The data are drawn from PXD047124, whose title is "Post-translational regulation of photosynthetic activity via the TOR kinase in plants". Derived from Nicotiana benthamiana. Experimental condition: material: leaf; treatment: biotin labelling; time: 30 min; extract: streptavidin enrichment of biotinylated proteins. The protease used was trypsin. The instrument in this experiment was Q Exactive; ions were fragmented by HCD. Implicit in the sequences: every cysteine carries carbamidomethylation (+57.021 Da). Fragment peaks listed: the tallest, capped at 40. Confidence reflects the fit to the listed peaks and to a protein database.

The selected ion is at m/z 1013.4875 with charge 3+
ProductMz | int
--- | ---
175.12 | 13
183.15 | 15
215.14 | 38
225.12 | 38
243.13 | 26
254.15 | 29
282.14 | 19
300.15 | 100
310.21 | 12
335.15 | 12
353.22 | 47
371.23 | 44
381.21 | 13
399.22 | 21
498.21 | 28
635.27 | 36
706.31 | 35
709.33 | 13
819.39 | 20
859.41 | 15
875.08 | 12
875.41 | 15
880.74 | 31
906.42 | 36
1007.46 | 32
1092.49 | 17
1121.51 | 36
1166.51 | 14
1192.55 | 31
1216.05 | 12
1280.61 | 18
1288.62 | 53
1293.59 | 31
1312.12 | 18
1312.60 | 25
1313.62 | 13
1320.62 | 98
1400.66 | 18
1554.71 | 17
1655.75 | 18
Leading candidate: ELGVPIVM[+15.9949]HDYLTGGFTANTSLAHYCR (prob. 0.99)
Error: -0.6 ppm
Intensity explained: 77%
Neutral mass: 3037.441 Da
Residues whose order the peaks leave open: E1-L2, P5-M8, H9-L12, G14-F16
Assigned peaks: {"y1 +R": 175.12, "y2 +C": 335.15, "y3 +Y": 498.21, "y4 +H": 635.27, "y5 +A": 706.31, "y6 +L": 819.39, "y7 +S": 906.42, "y8 +T": 1007.46, "y9 +N": 1121.51, "y10 +A": 1192.55, "y11 +T": 1293.59, "y14 +GGF": 1554.71, "y15 +T": 1655.75, "y19 2+": 1092.49, "y23 2+": 1320.62, "b2 +EL": 243.13, "b3 +G": 300.15, "b4 +V": 399.22, "y23-CH4SO 2+": 1288.62, "b2-H2O": 225.12, "b3-H2O": 282.14, "b4-H2O": 381.21, "a2": 215.14, "a4": 371.23, "int GVP": 254.15, "int VPI": 310.21, "int PIVM[+15.9949]HD": 709.33}